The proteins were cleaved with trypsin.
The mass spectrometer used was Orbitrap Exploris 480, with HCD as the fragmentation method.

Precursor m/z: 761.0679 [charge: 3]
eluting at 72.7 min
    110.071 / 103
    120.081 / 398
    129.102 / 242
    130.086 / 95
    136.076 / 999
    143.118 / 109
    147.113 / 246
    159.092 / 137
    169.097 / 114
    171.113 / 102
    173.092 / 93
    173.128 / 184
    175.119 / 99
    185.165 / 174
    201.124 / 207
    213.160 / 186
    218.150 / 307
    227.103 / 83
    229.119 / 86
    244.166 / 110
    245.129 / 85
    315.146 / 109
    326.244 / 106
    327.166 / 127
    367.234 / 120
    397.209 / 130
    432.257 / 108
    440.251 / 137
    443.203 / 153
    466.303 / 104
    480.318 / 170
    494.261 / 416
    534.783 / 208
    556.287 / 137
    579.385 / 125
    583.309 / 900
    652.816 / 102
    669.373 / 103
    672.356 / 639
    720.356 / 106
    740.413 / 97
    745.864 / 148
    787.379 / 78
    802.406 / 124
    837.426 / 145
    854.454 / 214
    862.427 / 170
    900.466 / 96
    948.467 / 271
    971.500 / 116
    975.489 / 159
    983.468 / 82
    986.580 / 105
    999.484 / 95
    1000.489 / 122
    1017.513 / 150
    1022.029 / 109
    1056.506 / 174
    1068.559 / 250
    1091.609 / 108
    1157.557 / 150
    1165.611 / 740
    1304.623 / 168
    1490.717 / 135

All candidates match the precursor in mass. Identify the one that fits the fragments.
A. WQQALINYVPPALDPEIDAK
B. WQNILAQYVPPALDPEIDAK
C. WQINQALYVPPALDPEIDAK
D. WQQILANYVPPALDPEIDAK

Choice D (WQQILANYVPPALDPEIDAK). b and y ions matched to peaks: 15 for A, 13 for B, 13 for C and 17 for D.

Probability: 0.99
Peak assignments:
147.113  y1
218.150  y2
672.356  y6
787.379  y7
900.466  y8
971.500  y9
1068.559  y10
534.783  y10++
1165.611  y11
583.309  y11++
315.146  b2
443.203  b3
556.287  b4
669.373  b5
740.413  b6
854.454  b7
1017.513  b8
129.102  y1-H2O
130.086  y1-NH3
201.124  y2-NH3
837.426  b7-NH3
1000.489  b8-NH3
169.097  internal PA
227.103  internal PE
229.119  internal LD
397.209  internal PALD
494.261  internal PPALD
136.076  Imm-Y
159.092  Imm-W